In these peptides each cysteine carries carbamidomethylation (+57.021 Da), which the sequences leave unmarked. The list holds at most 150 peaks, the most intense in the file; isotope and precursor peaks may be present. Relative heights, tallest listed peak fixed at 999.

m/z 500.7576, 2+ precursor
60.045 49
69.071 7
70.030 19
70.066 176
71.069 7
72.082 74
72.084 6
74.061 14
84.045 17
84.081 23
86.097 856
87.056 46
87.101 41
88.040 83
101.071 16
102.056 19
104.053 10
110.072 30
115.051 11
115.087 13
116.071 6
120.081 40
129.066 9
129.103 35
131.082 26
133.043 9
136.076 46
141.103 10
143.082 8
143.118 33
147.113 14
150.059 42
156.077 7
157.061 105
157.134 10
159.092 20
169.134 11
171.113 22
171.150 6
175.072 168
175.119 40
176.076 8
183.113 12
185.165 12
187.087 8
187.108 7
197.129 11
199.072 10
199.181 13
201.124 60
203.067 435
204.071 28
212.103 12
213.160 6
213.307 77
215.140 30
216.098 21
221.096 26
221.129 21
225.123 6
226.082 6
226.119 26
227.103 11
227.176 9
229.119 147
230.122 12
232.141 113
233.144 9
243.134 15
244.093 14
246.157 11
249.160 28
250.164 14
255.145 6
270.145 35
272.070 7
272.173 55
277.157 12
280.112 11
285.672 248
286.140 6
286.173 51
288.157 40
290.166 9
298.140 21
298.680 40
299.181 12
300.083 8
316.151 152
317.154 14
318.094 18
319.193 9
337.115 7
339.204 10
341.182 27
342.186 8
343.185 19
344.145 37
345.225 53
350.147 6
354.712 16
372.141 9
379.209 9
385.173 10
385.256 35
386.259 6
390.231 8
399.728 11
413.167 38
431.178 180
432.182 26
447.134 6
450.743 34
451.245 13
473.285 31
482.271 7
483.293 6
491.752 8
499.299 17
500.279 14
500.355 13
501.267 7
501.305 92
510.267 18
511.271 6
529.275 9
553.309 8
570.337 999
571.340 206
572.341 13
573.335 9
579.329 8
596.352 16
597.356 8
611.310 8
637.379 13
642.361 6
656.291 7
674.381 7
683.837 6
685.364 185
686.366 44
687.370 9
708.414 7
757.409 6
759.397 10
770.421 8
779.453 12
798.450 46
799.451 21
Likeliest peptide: SDLDPQIGR
Confidence in the match: very high, 99%
Modified residues: none
Theoretical neutral mass: 999.4985 Da
Intensity explained: 73%
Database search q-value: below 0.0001
Neutral mass: 999.501 Da
Fragment assignments:
- a1, 60.05
- immonium P, 70.07
- immonium P iso1, 71.07
- immonium Q-NH3, 84.05
- immonium L/I, 86.10
- immonium L/I iso1, 87.10
- immonium D, 88.04
- immonium Q, 101.07
- internal IG-CO, 143.12
- internal IG, 171.11
- a2, 175.07
- y1, 175.12
- a2 iso1, 176.08
- internal DL-CO, 201.12
- b2, 203.07
- b2 iso1, 204.07
- internal PQ, 226.12
- internal DL, 229.12
- internal DL iso1, 230.12
- y2, 232.14
- y2 iso1, 233.14
- y5-NH3 2+, 277.16
- y5 2+, 285.67
- y5 2+ iso1, 286.17
- a3, 288.16
- b3-H2O, 298.14
- b3, 316.15
- b3 iso1, 317.15
- internal PQI, 339.20
- y6 2+, 343.19
- internal DLD, 344.15
- y3, 345.23
- y7 2+, 399.73
- b4-H2O, 413.17
- b4, 431.18
- b4 iso1, 432.18
- y4, 473.29
- parent-H2O 2+, 491.75
- y5-NH3, 553.31
- y5, 570.34
- y5 iso1, 571.34
- y5 iso2, 572.34
- b6, 656.29
- y6, 685.36
- y6 iso1, 686.37
- y6 iso2, 687.37
- y7, 798.45
- y7 iso1, 799.45

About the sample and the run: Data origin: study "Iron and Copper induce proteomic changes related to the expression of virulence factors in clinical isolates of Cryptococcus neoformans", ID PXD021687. The sample was prepared from Cryptococcus neoformans VNI. Sample conditions: strain: clinical isolate 2807 (VNI); material: cytoplasmic protein extract of yeast cells; medium: minimal medium. Proteolysis was carried out with trypsin. Spectra from Q Exactive HF.